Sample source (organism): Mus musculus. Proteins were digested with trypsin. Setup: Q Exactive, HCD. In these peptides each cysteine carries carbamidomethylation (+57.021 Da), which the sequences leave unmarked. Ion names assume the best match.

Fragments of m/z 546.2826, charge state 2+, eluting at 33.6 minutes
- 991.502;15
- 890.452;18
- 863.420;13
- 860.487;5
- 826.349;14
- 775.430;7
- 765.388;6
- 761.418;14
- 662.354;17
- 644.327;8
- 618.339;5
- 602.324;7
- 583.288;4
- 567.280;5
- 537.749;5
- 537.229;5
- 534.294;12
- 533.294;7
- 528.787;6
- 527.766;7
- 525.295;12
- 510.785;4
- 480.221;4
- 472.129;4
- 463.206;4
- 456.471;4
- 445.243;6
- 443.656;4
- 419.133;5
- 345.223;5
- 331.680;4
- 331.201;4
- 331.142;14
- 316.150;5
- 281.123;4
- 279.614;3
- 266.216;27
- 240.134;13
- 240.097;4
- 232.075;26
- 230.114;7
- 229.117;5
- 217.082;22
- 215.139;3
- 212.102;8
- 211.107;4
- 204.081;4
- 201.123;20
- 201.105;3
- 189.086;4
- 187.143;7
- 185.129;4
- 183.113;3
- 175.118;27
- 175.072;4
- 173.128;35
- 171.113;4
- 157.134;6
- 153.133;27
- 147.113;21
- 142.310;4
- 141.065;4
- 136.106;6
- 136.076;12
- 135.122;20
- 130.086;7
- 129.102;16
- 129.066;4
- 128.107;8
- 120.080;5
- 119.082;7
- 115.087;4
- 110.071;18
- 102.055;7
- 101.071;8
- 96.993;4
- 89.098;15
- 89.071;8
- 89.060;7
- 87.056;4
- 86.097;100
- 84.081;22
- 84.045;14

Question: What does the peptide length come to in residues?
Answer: The peptide is 10 residues long.

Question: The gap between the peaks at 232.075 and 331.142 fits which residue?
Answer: Peak-to-peak difference 99.067; matches valine (V), residue mass 99.068.

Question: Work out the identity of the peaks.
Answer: [(153.133, "y1 +K[Label:13C(6)]"), (266.216, "y2 +L"), (525.295, "y5 +GSD"), (662.354, "y6 +H"), (331.680, "y6++"), (761.418, "y7 +V"), (860.487, "y8 +V"), (232.075, "b2 +AC"), (331.142, "b3 +V"), (826.349, "b8"), (135.122, "y1-H2O"), (136.106, "y1-NH3"), (204.081, "a2"), (316.150, "int. SDL"), (86.097, "imm L/I"), (110.071, "imm H")]

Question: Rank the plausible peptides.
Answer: ACVVHGSDLK[Label:13C(6)] [high, 99%]

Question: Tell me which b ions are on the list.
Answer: b2, b3 and b8.

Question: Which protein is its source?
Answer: Sodium/potassium-transporting ATPase subunit alpha-1 (Atp1a1, Q8VDN2), residues 662 to 671 (not unique: other genes encoding it, 1).